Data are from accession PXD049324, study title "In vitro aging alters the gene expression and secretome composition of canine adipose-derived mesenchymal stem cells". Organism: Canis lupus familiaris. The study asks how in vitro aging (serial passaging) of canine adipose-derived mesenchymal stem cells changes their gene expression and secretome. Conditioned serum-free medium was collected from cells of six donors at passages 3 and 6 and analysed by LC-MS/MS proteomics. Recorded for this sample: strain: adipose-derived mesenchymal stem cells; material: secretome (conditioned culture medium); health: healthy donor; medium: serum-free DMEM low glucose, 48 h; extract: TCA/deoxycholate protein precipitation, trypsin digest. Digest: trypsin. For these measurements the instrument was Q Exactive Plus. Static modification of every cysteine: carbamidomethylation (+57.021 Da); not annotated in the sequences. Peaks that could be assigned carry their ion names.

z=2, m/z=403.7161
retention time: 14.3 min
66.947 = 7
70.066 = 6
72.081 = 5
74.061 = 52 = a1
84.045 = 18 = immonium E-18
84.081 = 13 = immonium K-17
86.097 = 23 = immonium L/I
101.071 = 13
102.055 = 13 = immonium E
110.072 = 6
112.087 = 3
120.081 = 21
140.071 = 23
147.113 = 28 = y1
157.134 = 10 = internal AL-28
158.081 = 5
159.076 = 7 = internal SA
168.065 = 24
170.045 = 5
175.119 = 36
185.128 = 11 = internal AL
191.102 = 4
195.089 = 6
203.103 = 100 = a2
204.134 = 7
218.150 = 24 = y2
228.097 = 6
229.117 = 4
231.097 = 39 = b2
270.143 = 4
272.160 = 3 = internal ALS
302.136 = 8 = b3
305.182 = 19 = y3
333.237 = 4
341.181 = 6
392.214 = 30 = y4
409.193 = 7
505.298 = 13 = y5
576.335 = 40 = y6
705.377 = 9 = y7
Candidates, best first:
* TEALSSAK [almost certain, 99%]
PTMs: none; Elemental formula: C33H59N9O14; Calculated mass: 805.4181 Da; Cleavages seen: 7 of 7; Protein: Gelsolin (GSN, A0A8I3P0N3); Neutral mass: 805.418 Da; Order not fixed by the main ion series: none